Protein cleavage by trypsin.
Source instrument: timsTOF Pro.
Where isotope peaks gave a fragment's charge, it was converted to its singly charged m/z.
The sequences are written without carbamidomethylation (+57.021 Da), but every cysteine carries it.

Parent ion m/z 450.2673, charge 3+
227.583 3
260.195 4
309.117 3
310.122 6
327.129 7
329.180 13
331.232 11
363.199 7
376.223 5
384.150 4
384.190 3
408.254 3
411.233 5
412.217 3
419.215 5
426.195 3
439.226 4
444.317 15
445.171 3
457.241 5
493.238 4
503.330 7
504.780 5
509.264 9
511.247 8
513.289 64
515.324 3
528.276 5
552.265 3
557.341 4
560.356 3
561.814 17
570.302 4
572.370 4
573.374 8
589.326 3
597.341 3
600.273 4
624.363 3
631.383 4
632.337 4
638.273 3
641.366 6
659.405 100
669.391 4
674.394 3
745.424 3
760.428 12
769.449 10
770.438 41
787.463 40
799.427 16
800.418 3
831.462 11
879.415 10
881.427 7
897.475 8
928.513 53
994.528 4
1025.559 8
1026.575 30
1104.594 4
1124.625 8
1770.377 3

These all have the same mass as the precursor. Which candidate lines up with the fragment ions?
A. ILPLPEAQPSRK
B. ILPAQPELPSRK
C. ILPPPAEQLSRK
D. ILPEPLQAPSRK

ILPPPAEQLSRK, option C. b and y ion matches: 3 for A, 3 for B, 8 for C and 3 for D.

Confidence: 0.99
Assignments: y4 = 503.330, y5 +Q = 631.383, y6 +E = 760.428, y7 +A = 831.462, y8 +P = 928.513, y9 +P = 1025.559, y9++ = 513.289, y10++ +P = 561.814, y9-NH3++ = 504.780, y10-H2O = 1104.594, QLS internal = 329.180, PPPA internal = 363.199, PAEQ internal = 426.195